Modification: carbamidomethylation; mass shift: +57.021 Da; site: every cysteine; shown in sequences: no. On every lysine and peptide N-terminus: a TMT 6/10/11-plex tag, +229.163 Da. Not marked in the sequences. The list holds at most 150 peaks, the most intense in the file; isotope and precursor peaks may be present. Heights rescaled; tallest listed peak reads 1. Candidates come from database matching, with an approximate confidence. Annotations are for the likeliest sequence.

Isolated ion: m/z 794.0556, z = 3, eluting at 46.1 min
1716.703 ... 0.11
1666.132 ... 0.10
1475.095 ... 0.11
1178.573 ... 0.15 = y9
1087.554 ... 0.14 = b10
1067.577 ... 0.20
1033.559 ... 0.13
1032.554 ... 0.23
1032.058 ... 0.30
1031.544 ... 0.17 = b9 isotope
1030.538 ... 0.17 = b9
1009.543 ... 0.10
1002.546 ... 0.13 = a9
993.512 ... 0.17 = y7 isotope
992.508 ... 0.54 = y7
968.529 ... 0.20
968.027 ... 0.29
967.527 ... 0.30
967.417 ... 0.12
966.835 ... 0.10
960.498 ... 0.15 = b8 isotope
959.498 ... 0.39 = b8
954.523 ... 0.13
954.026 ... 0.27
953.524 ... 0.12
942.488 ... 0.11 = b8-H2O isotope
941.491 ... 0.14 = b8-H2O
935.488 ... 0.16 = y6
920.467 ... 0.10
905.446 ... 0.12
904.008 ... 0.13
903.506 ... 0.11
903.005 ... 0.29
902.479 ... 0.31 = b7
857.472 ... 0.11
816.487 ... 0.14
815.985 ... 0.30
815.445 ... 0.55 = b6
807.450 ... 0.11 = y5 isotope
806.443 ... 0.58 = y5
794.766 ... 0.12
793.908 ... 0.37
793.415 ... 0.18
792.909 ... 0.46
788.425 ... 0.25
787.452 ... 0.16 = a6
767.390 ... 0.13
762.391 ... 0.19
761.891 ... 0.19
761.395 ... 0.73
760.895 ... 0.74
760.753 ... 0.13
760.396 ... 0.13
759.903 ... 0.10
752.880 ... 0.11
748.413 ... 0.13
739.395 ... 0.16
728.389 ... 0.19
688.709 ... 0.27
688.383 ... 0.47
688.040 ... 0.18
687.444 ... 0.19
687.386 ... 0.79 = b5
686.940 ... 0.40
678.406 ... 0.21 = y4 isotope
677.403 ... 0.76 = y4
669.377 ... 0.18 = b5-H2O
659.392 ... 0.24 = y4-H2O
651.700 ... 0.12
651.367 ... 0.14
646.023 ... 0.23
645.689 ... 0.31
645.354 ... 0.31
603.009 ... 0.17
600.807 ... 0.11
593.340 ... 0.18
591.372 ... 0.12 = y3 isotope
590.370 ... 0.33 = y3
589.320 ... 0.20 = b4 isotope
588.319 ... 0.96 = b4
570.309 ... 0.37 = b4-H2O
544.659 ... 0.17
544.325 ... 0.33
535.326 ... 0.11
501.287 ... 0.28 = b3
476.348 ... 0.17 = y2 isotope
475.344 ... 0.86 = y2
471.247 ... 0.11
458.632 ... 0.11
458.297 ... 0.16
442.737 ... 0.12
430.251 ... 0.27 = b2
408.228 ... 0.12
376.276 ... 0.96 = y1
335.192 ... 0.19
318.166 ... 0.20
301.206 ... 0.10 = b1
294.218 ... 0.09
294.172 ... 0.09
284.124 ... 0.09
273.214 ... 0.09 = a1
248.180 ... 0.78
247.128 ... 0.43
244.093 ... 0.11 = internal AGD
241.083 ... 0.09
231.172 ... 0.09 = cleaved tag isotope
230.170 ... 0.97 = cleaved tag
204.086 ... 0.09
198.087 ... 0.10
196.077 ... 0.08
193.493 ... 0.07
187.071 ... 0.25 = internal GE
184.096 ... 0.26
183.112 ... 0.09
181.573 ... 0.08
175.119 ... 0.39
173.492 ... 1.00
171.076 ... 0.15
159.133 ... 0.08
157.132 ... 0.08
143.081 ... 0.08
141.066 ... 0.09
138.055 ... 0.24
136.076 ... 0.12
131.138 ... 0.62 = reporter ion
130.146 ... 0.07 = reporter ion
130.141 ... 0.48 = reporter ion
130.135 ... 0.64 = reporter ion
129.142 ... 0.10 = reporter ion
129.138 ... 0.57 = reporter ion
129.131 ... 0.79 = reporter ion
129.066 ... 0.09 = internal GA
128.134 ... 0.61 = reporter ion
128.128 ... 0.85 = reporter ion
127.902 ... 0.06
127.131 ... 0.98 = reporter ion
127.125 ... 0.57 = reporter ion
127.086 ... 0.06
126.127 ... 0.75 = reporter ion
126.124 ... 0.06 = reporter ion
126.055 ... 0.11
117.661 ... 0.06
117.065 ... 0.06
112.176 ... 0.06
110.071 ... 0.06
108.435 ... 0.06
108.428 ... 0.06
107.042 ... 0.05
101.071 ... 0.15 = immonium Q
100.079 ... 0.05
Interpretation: AEASVQSGAGDGEGEESDVK
Estimated confidence: secure
PTMs: only the fixed ones
Mass error: +0.3 ppm
Matched intensity: 52%
Cleavages seen: 18 of 19
Observed mass: 2379.145 Da
Residues whose order the peaks leave open: G12-E13

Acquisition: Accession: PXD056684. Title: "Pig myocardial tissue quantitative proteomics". The analysed material came from Sus scrofa domesticus. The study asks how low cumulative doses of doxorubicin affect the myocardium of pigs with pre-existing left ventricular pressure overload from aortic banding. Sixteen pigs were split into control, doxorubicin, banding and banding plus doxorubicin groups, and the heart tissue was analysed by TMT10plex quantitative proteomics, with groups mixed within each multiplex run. Experimental condition: strain: Large White; material: myocardial tissue. Enzyme: trypsin. Peptides were fragmented with HCD and the spectra were recorded on Orbitrap Fusion.